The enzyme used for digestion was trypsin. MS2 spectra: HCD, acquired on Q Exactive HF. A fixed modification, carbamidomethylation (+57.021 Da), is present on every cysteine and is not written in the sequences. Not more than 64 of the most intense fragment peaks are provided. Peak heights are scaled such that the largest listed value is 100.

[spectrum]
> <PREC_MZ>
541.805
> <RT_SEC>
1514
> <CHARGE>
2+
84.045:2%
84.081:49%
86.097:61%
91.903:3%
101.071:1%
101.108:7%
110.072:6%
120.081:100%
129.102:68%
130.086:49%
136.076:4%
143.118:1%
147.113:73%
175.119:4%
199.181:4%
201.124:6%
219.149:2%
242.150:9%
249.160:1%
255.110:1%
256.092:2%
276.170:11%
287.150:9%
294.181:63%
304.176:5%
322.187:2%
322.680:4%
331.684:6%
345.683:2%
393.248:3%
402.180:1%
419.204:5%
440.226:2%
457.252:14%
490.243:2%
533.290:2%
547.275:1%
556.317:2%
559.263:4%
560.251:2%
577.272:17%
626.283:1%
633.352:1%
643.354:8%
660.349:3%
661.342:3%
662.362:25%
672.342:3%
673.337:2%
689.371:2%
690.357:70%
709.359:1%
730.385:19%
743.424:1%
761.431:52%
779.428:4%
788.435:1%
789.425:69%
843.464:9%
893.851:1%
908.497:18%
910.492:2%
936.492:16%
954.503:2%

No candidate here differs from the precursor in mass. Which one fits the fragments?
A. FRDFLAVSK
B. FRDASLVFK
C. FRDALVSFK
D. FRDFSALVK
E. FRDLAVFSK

B fits best. b and y ions with a match: 5 for A, 12 for B, 8 for C, 5 for D and 5 for E.

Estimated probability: 99%
Fragment ions: y1 +K 147.113; y2 +F 294.181; y3 +V 393.248; y7 779.428; b2 +FR 304.176; b3 +D 419.204; b4 +A 490.243; b5 +S 577.272; b6 +L 690.357; b6 2+ 345.683; b7 +V 789.425; b8 +F 936.492; y1-H2O 129.102; y1-NH3 130.086; y2-H2O 276.170; b2-NH3 287.150; b3-NH3 402.180; b5-H2O 559.263; b5-NH3 560.251; b6-H2O 672.342; b6-NH3 673.337; a6 662.362; a7 761.431; a8 908.497; precursor-NH3 2+ 533.290; SL internal 201.124; imm. K-NH3 84.081; imm. L/I 86.097; imm. K 101.108; imm. F 120.081